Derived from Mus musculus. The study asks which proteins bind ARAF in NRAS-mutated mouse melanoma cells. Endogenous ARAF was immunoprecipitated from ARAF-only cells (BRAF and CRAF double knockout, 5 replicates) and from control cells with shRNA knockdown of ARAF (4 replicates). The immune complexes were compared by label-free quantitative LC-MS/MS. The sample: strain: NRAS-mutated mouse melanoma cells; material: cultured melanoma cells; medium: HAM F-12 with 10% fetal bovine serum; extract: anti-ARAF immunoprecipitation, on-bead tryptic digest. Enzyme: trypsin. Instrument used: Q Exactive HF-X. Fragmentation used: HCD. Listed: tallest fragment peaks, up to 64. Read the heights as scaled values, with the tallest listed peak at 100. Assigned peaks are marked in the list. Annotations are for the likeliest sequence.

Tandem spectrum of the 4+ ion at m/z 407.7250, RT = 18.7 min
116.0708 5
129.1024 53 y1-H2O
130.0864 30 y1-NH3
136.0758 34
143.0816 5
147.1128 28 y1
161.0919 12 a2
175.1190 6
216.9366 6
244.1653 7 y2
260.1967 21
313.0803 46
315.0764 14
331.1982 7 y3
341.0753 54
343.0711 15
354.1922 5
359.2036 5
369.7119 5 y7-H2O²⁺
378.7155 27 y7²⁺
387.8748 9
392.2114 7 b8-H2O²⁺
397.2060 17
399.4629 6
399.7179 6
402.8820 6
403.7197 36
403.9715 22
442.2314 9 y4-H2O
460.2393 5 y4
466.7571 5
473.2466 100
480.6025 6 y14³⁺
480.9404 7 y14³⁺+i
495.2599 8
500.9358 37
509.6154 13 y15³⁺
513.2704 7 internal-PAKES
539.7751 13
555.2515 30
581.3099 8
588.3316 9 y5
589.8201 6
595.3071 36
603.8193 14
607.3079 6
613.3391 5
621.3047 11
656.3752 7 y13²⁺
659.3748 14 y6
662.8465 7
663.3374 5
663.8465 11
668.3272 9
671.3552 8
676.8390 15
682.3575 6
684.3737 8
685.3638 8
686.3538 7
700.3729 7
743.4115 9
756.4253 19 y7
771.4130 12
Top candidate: TSQVRAASAPAKESPK
ID confidence: 0.99
Modifications: none | Formula: C68H118N22O24 | Calculated mass: 1626.8689 Da | Protein: Treacle protein (Tcof1, O08784) | Protein positions: 781-796 | Organism: Mus musculus | Order not shown by the fragments: V4-A9